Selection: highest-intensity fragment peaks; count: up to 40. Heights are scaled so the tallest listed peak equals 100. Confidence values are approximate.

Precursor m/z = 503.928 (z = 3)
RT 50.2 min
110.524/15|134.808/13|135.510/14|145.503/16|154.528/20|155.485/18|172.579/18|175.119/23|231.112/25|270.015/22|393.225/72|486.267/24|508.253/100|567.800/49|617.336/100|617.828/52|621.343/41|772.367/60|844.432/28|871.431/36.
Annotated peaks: 175.119 -> y_1, 393.225 -> y_3, 508.253 -> y_4, 567.800 -> y_9^2, 617.336 -> y_10^2, 621.343 -> y_5, 772.367 -> b_6-18, 871.431 -> b_7-18
Peptide: EFVEREVIDFAR
Estimated confidence: confident
Other possibilities: -
Calculated mass: 1508.7623 Da; Intensity explained: 64%; Bond coverage: 6 of 11; Organism: Homo sapiens; Order not fixed by the main ion series: E1-F2, E4-V7, F10-A11

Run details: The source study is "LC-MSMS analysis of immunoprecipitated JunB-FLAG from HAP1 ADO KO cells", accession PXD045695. Sample source (organism): Homo sapiens. Cleavage enzyme: trypsin. Data were collected with HCD fragmentation on Orbitrap Eclipse.